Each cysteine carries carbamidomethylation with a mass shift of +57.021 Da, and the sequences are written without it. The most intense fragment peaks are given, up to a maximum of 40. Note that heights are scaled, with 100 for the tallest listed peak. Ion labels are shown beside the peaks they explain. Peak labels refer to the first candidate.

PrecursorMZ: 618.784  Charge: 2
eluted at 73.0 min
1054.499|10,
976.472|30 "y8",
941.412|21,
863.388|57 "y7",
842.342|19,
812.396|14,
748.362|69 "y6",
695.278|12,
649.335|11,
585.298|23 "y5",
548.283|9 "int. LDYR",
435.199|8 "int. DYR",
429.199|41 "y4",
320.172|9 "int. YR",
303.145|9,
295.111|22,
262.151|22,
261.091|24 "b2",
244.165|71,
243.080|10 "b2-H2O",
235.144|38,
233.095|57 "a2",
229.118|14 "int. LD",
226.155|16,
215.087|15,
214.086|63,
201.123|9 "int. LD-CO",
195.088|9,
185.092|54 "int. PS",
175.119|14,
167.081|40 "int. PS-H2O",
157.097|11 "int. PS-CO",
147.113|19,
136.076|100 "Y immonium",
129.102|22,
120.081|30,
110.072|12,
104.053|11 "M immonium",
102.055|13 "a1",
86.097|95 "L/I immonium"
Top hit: EMLDYRPPSE
Assignment confidence: almost certain
Competing matches: -
Theoretical neutral mass: 1235.5492 Da; Order not fixed by the main ion series: E1-M2, P7-E10

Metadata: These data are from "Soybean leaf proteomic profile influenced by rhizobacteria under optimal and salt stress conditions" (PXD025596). The material is from Glycine max. Recorded for this sample: material: leaf; setting: growth chamber, vermiculite; time: 28 days after planting. Proteins were digested with trypsin. Data were collected on Q Exactive HF.